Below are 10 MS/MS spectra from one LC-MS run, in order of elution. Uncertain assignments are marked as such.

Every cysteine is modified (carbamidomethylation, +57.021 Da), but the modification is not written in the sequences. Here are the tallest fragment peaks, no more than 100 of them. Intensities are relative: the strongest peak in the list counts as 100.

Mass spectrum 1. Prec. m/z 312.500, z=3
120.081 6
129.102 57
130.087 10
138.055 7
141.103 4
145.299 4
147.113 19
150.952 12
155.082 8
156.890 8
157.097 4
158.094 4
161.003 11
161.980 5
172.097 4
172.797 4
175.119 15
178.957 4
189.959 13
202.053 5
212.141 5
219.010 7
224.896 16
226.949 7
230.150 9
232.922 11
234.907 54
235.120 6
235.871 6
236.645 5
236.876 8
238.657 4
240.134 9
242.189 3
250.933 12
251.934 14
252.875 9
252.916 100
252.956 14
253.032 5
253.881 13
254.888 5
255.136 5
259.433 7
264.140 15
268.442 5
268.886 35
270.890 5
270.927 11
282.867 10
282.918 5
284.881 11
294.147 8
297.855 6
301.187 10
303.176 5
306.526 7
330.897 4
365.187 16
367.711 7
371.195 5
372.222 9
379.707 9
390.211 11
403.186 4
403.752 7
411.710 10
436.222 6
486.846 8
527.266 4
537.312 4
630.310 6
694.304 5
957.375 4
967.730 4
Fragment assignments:
mz,ion
147.113,y1
294.147,y2
365.187,y3
436.222,y4
694.304,y6
411.710,y7 2+
242.189,b2
129.102,y1-H2O
130.087,y1-NH3
230.150,y2-CH4SO
301.187,y3-CH4SO
372.222,y4-CH4SO
630.310,y6-CH4SO
379.707,y7-CH4SO 2+
403.186,y7-NH3 2+
Proposed peptide: LKEEAAM(ox)K, probable, 90%
Mods: oxidation on M7
Order not shown by the fragments: none

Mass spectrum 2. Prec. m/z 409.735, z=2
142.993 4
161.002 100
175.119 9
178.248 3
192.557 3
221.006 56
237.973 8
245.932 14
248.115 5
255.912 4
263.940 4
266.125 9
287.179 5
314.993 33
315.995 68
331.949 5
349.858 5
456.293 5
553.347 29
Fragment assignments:
mz,ion
175.119,y1
456.293,y4
553.347,y5
266.125,b3
248.115,b3-H2O
Proposed peptide: AGHPPALR, probable, 90%
Mods: none
Order not shown by the fragments: A1-H3, P5-L7

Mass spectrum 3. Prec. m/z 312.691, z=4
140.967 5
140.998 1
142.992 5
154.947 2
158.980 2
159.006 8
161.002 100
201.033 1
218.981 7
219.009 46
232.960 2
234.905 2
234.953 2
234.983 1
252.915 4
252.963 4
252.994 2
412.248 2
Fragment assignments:
mz,ion
412.248,b8 2+
Proposed peptide: RRPIATAGLHR, possible, 60%; else other, possible, 40%

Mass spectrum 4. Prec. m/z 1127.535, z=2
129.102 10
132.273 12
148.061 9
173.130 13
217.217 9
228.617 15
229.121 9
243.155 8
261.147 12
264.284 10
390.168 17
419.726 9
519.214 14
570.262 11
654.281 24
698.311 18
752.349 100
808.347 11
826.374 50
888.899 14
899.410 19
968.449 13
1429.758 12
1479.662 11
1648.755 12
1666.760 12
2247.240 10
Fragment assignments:
mz,ion
148.061,y1
261.147,y2
570.262,b4
698.311,b5
826.374,b6
1479.662,b12
390.168,b3-NH3
1648.755,b14-NH3
888.899,b15-NH3 2+
Proposed peptide: KYDYQQPQNQADSVQLSLE, probable, 90%
Mods: none
Order not shown by the fragments: K1-Y4, P7-D12, S13-S17

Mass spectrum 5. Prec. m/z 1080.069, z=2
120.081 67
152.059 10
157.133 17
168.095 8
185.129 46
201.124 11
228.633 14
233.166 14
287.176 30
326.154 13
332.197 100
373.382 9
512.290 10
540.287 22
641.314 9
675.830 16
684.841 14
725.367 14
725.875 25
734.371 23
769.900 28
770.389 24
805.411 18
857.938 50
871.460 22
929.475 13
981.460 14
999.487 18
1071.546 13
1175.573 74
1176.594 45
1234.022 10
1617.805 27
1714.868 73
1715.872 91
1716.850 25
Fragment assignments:
mz,ion
981.460,y12
1175.573,y14
1617.805,y18
1714.868,y19
857.938,y19 2+
185.129,b2
332.197,b3
871.460,b8
157.133,a2
1071.546,prec-NH3 2+
326.154,int. PPM
540.287,int. PPMTL
120.081,immonium F
1715.872,y19 isotope
Proposed peptide: ALFLPPMTLPPHGPAAGGSVAAS, probable, 90%
Mods: none
Order not shown by the fragments: A1-L2, P6-T8, H12-S23

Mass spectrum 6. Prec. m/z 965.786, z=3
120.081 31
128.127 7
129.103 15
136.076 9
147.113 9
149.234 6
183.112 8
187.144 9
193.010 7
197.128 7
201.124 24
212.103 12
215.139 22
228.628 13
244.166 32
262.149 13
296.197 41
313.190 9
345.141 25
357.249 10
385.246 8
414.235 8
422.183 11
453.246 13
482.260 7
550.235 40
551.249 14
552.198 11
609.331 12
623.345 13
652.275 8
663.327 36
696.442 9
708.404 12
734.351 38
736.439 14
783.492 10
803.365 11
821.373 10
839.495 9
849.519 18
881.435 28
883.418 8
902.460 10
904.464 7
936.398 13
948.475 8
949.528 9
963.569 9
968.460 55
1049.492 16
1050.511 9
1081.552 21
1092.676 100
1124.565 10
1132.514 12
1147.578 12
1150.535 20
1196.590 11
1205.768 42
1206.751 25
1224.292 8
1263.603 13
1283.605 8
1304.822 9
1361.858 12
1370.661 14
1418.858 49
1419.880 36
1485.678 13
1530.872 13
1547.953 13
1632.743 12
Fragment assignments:
mz,ion
262.149,y2
422.183,y3
550.235,y4
663.327,y5
734.351,y6
881.435,y7
968.460,y8
1081.552,y9
1196.590,y10
1283.605,y11
1370.661,y12
1485.678,y13
1632.743,y14
936.398,b8
1049.492,b9
1150.535,b10
1263.603,b11
1132.514,b10-H2O
313.190,int. AIQ
120.081,immonium F
136.076,immonium Y
Proposed peptide: YKDEDGDLITIFDSSDLSFAIQCSR, confident, 98%
Mods: only the fixed ones
Order not shown by the fragments: Y1-L8, S24-R25
Likely interfering peptide: VTIAQGGVLPNIQAVLLPK, 2+, precursor 966.09. Ions: y1 147.113, b2 201.124, y2 244.166, y3 357.249, b4 385.246, y10 1092.676, y11 1205.768, y13 1361.858

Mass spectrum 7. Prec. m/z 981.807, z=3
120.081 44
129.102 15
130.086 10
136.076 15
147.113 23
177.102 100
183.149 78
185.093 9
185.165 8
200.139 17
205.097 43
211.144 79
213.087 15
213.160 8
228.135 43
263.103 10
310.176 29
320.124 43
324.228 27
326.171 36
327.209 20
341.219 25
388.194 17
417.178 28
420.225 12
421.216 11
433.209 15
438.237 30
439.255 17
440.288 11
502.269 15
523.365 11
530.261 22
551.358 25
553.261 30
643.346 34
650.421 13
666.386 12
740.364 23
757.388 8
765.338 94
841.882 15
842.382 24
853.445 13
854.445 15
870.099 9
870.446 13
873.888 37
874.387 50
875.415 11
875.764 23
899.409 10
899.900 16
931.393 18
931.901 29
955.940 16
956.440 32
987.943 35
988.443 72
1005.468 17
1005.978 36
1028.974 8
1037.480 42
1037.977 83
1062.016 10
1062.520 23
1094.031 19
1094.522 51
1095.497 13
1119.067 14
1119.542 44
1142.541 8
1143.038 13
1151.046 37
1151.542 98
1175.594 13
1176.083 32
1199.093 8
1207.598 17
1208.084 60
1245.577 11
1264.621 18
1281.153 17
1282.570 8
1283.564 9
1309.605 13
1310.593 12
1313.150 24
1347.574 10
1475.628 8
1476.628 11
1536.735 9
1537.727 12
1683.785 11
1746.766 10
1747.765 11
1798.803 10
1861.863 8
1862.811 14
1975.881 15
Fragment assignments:
mz,ion
147.113,y1
310.176,y2
438.237,y3
553.261,y4
765.338,y6
1475.628,y11
1746.766,y14
873.888,y14 2+
931.393,y15 2+
987.943,y16 2+
1037.480,y17 2+
1094.031,y18 2+
1151.046,y19 2+
205.097,b2
320.124,b3
417.178,b4
530.261,b5
643.346,b6
757.388,b7
129.102,y1-H2O
130.086,y1-NH3
420.225,y3-H2O
1282.570,y10-CH4SO
841.882,y14-CH4SO 2+
955.940,y16-CH4SO 2+
1028.974,y17-NH3 2+
1062.016,y18-CH4SO 2+
740.364,b7-NH3
853.445,b8-NH3
177.102,a2
502.269,a5
324.228,int. PLL
326.171,int. DPL
341.219,int. LLN
439.255,int. DPLL
440.288,int. LNLV
551.358,int. PLLNL
650.421,int. PLLNLV
120.081,immonium F
136.076,immonium Y
842.382,y14-CH4SO 2+ isotope
874.387,y14 2+ isotope
931.901,y15 2+ isotope
956.440,y16-CH4SO 2+ isotope
988.443,y16 2+ isotope
1037.977,y17 2+ isotope
1062.520,y18-CH4SO 2+ isotope
1151.542,y19 2+ isotope
1283.564,y10-CH4SO isotope
1476.628,y11 isotope
1747.765,y14 isotope
Proposed peptide: GFDPLLNLVLDGTIEYM(ox)RDPDDQYK, confident, 99%
Mods: oxidation on M17
Order not shown by the fragments: G1-F2, G12-I14, E15-D19, P20-D21

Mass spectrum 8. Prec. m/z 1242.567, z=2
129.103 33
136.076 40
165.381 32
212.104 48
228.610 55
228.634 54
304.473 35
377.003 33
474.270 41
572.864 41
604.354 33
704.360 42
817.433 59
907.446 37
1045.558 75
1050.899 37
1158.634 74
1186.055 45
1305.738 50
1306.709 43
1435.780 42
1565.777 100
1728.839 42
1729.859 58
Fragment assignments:
mz,ion
474.270,y4
704.360,y6
817.433,y7
1045.558,y9
1158.634,y10
1565.777,y13
1728.839,y14
212.104,b2
136.076,immonium Y
Proposed peptide: NPEGDENYMEFLEVLTEGLER, probable, 90%
Mods: none
Order not shown by the fragments: N1-P2, E3-N7, M9-F11, E13-V14, T16-E17, G18-R21

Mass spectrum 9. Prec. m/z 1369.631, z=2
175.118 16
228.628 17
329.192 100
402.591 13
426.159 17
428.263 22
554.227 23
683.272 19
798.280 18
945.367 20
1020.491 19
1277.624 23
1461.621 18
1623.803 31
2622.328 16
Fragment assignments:
mz,ion
175.118,y1
329.192,y3
428.263,y4
1020.491,y10
1277.624,y12
1623.803,y15
426.159,b4
554.227,b5
683.272,b6
798.280,b7
945.367,b8
1461.621,b13
Proposed peptide: (pyro)-QDAQQEDFGIFQAWAEATGAYVPGR, probable, 90%
Mods: cyclisation to pyroglutamate on the N-terminus
Order not shown by the fragments: Q1-Q4, G9-I10, F11-A13, W14-A15, E16-Y21, P23-G24

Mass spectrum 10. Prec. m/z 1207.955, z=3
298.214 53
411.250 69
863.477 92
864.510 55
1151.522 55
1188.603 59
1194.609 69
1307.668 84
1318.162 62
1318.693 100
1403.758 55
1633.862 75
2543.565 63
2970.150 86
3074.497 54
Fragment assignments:
mz,ion
411.250,y3
863.477,y7
1194.609,y10
1307.668,y11
1633.862,y15
298.214,b3
1318.693,b12
Proposed peptide: ALLENM(ox)EGLFLAVDEIVDGGVILESDPQQVVHR, possible, 60%; else other, possible, 40%

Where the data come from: The analysed material came from Homo sapiens. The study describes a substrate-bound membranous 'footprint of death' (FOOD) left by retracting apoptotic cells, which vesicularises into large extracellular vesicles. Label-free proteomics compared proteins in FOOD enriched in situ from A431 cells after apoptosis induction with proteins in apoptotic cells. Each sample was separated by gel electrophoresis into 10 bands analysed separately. Conditions of this sample: strain: A431; treatment: BH3-mimetic cocktail (ABT-737 plus S63845); dose: 2.5 µM ABT-737, 0.5 µM S63845. The proteins had been digested by trypsin. Which instrument and fragmentation? Orbitrap Eclipse and HCD.